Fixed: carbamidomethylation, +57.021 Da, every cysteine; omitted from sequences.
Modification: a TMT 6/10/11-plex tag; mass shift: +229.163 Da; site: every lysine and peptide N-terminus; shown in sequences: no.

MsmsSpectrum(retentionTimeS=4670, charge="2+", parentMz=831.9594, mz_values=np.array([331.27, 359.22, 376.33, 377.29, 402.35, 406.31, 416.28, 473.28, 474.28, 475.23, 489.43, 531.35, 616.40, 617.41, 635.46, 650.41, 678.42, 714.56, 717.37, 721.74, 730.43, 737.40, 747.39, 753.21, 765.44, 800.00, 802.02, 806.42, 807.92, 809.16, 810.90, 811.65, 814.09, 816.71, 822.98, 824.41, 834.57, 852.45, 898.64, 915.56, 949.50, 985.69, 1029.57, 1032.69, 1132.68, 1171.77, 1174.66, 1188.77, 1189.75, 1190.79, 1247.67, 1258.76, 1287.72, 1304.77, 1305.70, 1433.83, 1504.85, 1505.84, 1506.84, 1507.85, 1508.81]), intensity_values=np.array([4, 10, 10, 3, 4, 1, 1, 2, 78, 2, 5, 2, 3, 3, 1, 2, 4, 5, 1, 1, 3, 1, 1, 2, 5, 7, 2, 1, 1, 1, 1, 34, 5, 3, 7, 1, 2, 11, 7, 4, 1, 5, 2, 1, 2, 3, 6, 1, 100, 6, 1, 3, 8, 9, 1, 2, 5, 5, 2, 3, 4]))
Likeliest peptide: EN(+0.98)GFSSPPQIK, highly likely
Modifications: deamidation on N2; Molecular formula: C69[13C]8H121N15[15N]2O23; Monoisotopic mass: 1661.9030 Da; Error: +0.7 ppm; Matched intensity: 77%; Cleavages seen: 9 of 10; Protein: DNA topoisomerase 1 (TOP1, P11387); Protein positions: 107-117; Taxon: Homo sapiens; Order taken from the database: G3-F4
Fragment assignments: 376.33 is y1, 489.43 is y2, 617.41 is y3, 714.56 is y4, 811.65 is y5, 898.64 is y6, 985.69 is y7, 1189.75 is y9, 1304.77 is y10, 359.22 is b1, 474.28 is b2, 678.42 is b4, 765.44 is b5, 852.45 is b6, 949.50 is b7, 1174.66 is b9, 1171.77 is y9-H2O, 331.27 is a1, 822.98 is prec-H2O++, 377.29 is y1 iso1, 475.23 is b2 iso1, 1190.79 is y9 iso1, 1305.70 is y10 iso1

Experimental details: Source organism: Homo sapiens. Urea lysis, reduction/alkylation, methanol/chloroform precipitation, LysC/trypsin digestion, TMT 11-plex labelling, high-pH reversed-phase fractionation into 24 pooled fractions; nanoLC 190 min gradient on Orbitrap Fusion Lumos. The sample: run type: fraction series; strain: Jurkat; material: cells; health: T-cell acute lymphoblastic leukemia cell line; time: 4 hours; tmt channels: vehicle (DMSO) x3, ALV1 1 µM, ALV2 1 µM; fraction: 22. The enzyme used for digestion was trypsin. Mass spectrometer: Orbitrap Fusion Lumos. Fragmentation method: CID. Fragment m/z values are accurate only to about 0.5.